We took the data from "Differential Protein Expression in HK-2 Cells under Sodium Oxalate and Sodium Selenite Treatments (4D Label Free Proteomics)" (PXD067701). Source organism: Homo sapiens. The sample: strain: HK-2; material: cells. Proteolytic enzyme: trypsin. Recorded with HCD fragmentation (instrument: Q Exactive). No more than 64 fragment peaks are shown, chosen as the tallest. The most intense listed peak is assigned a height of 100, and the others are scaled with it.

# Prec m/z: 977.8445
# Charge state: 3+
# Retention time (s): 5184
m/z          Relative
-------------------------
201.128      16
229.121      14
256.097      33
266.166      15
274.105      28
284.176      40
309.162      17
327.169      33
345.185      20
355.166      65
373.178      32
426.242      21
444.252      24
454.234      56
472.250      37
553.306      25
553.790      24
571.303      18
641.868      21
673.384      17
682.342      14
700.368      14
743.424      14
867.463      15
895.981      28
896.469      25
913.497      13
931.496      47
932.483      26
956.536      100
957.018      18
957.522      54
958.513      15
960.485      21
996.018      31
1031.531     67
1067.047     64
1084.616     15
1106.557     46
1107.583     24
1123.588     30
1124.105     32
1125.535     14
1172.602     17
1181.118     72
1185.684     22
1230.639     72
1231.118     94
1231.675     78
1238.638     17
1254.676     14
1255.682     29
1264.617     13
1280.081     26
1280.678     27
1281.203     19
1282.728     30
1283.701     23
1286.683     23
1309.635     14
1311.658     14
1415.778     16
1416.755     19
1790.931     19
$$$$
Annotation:
b3-H2O	256.097
y2-H2O	266.166
b3	274.105
y2	284.176
a4	345.185
b4-H2O	355.166
b4	373.178
a5	444.252
b5-H2O	454.234
b5	472.250
b6-H2O	553.306
y15++	867.463
y16++	895.981
y17++	931.496
y8	956.536
y18++	996.018
y19++	1031.531
y20++	1067.047
y9	1084.616
y21++	1123.588
y22-NH3++	1172.602
y22++	1181.118
y10	1185.684
y23++	1230.639
y12	1415.778
y16	1790.931
Candidate sequences:
- EGSVVVDLAAEAGGNFETTKPGELYIHK - almost certain, 99%
PTMs: none
Calculated monoisotopic mass: 2930.4662 Da
Explained intensity: 51%
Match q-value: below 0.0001
Protein: NAD(P) transhydrogenase, mitochondrial (NNT, Q13423)
Order not fixed by the main ion series: E1-S3, G14-F16, E17-T18, P21-I26, H27-K28